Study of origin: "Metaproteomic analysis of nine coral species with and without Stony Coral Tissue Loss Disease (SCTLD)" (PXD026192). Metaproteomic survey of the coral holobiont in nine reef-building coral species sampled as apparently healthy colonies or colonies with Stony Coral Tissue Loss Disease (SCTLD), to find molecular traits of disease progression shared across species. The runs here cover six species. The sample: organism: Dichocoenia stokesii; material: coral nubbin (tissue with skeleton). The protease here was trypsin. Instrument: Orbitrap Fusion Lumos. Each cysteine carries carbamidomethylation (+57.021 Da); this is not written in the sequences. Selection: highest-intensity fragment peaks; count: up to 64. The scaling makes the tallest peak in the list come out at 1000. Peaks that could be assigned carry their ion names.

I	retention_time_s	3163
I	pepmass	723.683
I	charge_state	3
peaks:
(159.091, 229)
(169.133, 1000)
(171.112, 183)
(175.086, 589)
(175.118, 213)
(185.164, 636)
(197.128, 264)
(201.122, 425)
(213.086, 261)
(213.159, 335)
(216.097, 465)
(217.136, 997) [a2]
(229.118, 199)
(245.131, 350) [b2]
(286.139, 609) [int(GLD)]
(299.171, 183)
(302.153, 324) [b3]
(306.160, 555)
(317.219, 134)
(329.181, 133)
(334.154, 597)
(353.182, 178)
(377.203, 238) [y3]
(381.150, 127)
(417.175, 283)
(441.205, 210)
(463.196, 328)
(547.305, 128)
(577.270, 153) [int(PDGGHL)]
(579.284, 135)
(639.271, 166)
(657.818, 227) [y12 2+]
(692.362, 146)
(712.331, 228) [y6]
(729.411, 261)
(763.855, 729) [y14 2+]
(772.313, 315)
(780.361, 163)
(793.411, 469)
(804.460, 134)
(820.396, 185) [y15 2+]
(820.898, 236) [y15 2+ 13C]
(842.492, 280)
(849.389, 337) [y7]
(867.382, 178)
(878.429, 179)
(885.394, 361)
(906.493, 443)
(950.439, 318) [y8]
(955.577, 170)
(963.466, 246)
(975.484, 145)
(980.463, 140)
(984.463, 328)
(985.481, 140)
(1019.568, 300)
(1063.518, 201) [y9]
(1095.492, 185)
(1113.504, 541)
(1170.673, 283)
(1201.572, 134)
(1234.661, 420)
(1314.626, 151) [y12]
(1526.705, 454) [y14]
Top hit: IMGLDLPDGGHLTHGFMTEK
Estimated probability: 90%
Modifications: none
Molecular formula: C95H149N25O29S2
Calculated monoisotopic mass: 2168.0394 Da
Share of listed intensity explained: 29%
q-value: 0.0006
Neutral mass: 2168.027 Da
Residues the ladder does not order: I1-M2, L4-D5, P7-D8, G9-H11, G15-M17, T18-K20